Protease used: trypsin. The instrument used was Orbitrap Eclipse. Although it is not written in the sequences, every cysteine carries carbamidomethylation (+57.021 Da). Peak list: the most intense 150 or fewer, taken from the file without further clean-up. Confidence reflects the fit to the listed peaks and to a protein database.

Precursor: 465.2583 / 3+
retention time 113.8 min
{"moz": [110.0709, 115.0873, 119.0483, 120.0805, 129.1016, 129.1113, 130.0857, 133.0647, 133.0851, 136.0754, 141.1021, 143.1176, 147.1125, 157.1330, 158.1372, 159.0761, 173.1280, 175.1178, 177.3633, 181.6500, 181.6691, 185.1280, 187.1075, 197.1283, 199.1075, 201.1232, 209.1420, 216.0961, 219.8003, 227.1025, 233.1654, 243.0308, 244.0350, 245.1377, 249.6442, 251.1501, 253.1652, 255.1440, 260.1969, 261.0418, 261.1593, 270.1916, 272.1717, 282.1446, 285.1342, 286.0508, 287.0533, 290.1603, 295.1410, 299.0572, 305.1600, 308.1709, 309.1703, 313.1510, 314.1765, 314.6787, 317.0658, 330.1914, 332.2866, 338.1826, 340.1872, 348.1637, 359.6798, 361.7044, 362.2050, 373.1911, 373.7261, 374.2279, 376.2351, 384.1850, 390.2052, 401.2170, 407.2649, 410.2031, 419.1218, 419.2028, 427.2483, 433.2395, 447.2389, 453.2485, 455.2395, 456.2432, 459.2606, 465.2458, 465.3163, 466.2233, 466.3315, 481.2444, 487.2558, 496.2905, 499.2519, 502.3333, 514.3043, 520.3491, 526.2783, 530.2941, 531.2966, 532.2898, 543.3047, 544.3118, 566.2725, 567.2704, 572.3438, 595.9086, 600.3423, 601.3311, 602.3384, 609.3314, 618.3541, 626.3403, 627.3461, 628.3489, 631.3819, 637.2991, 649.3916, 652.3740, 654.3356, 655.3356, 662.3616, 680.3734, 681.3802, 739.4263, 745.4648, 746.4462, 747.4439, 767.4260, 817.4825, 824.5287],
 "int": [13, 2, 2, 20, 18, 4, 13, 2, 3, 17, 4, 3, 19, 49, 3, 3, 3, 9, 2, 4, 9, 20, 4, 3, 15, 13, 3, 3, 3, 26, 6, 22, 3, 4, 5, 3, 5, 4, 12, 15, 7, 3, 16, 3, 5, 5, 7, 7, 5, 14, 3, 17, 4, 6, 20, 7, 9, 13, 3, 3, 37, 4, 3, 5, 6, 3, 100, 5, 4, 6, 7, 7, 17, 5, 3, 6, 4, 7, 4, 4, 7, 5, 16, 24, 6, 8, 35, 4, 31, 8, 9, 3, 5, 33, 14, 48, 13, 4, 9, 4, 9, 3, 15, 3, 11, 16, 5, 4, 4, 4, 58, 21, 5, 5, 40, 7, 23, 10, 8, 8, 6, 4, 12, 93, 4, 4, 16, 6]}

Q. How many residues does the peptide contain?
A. Residue count: 13.

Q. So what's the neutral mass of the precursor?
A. The neutral mass is 1392.753 Da, from (m/z − 1.00728) × 3.

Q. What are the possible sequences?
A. GLHFAQLPPSQAK (confidence 0.99)

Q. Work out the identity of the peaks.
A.
147.1125 y1
433.2395 y4
530.2941 y5
627.3461 y6
314.1765 y6^2
308.1709 b3
455.2395 b4
526.2783 b5
654.3356 b6
767.4260 b7
129.1016 y1-H2O
130.0857 y1-NH3
201.1232 y2-NH3
609.3314 y6-H2O
362.2050 y7-NH3^2
290.1603 b3-H2O
143.1176 a2
427.2483 a4
626.3403 a6
739.4263 a7
282.1446 int. PPS
295.1410 int. PSQ-H2O
313.1510 int. PSQ
384.1850 int. PSQA
410.2031 int. PPSQ
110.0709 Imm-H
120.0805 Imm-F
314.6787 y6^2 iso1
531.2966 y5 iso1
628.3489 y6 iso1
655.3356 b6 iso1

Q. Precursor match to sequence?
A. The calculated m/z comes out at 465.2577, for an error of +1.2 ppm.